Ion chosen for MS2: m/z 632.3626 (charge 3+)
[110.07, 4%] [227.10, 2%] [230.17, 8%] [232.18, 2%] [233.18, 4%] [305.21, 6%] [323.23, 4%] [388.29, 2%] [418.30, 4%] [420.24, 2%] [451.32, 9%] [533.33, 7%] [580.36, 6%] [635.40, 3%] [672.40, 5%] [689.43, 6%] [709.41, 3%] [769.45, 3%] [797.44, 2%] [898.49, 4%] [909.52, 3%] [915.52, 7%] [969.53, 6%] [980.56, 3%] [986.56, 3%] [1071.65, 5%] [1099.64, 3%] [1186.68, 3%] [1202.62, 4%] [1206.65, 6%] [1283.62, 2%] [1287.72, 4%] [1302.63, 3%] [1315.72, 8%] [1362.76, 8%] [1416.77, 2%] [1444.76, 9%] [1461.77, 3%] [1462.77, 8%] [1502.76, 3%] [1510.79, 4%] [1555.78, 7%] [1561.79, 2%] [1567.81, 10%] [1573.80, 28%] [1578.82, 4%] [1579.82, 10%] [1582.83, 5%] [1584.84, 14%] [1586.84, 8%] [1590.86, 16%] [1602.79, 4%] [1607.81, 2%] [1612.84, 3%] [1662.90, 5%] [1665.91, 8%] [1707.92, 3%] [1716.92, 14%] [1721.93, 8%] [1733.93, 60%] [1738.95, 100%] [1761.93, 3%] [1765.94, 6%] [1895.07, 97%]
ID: [+304.2071]-IDRPEAISEEK[+304.2071]
Confidence: near certain
Modified residues: a TMTpro tag on the N-terminus and a TMTpro tag on K11 | Chemical formula: C70[13C]14H141N17[15N]4O27 | Precursor mass error: +0.1 ppm | Intensity explained: 37% | Backbone bonds with an ion: 9 of 10 | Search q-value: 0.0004 | Source protein: small monomeric GTPase (SAR1A, A0A9F2MWD1) | Species: Python bivittatus | Observed mass: 1894.066 Da
Fragment annotation: tag ion at 305.21, b1 at 418.30, y1 at 451.32, b2 at 533.33, y2 at 580.36, b3-NH3 at 672.40, b3 at 689.43, y3 at 709.41, b4-NH3 at 769.45, b5-NH3 at 898.49, y5 at 909.52, b5 at 915.52, b6-NH3 at 969.53, y6 at 980.56, b6 at 986.56, a7 at 1071.65, b7 at 1099.64, b8 at 1186.68, y8 at 1206.65, a9 at 1287.72, b9 at 1315.72, y9 at 1362.76, a10 at 1416.77, b10 at 1444.76, parent at 1895.07

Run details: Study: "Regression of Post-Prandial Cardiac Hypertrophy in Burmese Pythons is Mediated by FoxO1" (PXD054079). Organism(s): Python bivittatus. Sample details: material: heart ventricle tissue; mixed: pooled feeding timepoints (TMT multiplex). The peptides result from digestion with trypsin. The instrument in this experiment was Q Exactive HF-X. The peak lists were processed by MaxQuant, which moves fragments of known charge to their 1+ m/z.